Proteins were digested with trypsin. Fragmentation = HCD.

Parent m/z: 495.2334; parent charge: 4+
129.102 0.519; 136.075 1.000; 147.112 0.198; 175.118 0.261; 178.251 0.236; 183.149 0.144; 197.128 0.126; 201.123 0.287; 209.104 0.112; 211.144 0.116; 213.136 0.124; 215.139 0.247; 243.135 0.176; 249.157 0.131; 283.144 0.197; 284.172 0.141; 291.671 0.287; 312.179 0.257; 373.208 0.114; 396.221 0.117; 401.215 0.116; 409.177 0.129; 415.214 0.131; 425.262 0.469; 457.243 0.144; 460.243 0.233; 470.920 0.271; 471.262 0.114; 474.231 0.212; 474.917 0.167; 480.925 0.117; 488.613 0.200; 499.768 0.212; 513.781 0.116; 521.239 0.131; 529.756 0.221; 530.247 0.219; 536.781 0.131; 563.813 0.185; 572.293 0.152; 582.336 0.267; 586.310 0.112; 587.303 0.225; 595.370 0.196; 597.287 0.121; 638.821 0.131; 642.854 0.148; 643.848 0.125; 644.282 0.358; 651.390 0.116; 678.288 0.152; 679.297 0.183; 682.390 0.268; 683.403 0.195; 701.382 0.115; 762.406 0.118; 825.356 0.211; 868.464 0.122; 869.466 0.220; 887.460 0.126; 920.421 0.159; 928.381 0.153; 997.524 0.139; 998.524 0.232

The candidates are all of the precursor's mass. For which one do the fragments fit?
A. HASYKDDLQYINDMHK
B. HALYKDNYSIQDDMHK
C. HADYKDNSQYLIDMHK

Choice A (HASYKDDLQYINDMHK). The b and y ions that match come to 10 for A, 5 for B and 6 for C.

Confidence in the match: firm, 99%
Fragment assignments:
- immonium Y, 136.075
- y1-18, 129.102
- y5, 644.282
- b5, 587.303
- b9^2, 529.756
- y4, 530.247
- y1, 147.112
- y7, 920.421
- y9-18^2, 572.293
- y2, 284.172
- y3, 415.214
- b9-17^2, 521.239
- b7^2, 409.177
- b2, 209.104